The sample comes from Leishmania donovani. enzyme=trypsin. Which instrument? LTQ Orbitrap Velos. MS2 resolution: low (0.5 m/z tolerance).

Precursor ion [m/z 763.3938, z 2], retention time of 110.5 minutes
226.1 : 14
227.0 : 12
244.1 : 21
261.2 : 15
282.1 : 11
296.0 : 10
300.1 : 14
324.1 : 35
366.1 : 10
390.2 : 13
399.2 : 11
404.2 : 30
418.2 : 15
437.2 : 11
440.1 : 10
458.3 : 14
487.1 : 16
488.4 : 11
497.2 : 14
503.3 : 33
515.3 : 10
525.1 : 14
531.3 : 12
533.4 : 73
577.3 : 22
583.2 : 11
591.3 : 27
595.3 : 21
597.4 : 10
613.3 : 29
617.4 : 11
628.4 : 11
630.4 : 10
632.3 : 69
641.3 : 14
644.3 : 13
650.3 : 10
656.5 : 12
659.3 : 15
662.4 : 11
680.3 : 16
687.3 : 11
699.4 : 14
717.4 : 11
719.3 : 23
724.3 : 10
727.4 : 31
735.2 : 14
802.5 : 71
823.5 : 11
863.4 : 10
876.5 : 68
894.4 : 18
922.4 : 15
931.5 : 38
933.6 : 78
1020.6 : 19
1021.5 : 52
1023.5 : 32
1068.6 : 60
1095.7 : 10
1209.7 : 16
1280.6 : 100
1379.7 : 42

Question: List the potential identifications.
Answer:
  TGEGLHEGLEWAVK (99%)

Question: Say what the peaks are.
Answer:
503.3 y4+
632.3 y5+
802.5 y7+
931.5 y8+
1068.6 y9+
591.3 y10++
458.3 b5+
595.3 b6+
724.3 b7+
894.4 b9+
1023.5 b10+
1280.6 b12+
1379.7 b13+
727.4 y6-H2O+
577.3 b6-H2O+
876.5 b9-H2O+

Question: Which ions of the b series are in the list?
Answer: b5, b6, b7, b9, b10, b12 and b13.

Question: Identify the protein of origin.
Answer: ADP-ribosylation factor-like protein 3 (ARL-3A, Q9N6B0), residues 161 to 174.

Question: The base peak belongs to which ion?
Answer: Assignment for m/z 1280.6: b12+, i.e. the first 12 residues (TGEGLHEGLEWA), charge 1+.